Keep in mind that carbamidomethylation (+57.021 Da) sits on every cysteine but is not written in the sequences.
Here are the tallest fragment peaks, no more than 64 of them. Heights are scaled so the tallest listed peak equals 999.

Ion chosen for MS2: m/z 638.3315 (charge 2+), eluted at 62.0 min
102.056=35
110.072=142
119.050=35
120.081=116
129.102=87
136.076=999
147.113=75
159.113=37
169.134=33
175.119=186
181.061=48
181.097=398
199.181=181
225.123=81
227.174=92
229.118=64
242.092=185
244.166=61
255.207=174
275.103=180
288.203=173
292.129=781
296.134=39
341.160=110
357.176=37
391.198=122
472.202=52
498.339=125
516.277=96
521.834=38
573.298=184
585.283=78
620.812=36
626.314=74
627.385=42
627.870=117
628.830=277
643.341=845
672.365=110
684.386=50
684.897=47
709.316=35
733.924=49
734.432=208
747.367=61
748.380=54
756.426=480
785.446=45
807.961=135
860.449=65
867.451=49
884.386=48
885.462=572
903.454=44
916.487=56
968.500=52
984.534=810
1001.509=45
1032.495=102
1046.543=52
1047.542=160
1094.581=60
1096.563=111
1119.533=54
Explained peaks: y1+ +R = 175.12 | y2+ +I = 288.20 | y5+ +PEE = 643.34 | y6+ +I = 756.43 | y7+ +E = 885.46 | y8+ +V = 984.53 | b2+ +YQ = 292.13 | b3+ +V = 391.20 | y5-NH3+ = 626.31 | y7-H2O+ = 867.45 | y9-H2O+ = 1094.58 | b2-NH3+ = 275.10 | int. VE = 229.12 | int. QVE = 357.18 | Imm-E = 102.06 | Imm-Y = 136.08
Top candidate: YQVEIPEEIR
Probability: 99%
Chemical formula: C57H90N14O19
Precursor mass error: -1.7 ppm
Intensity explained: 55%
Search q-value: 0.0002
Order not fixed by the main ion series: Y1-Q2, P6-E8

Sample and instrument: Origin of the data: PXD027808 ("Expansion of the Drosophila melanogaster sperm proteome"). Sample source (organism): Drosophila melanogaster. The peptides result from digestion with trypsin. Mass spectrometer: Q Exactive.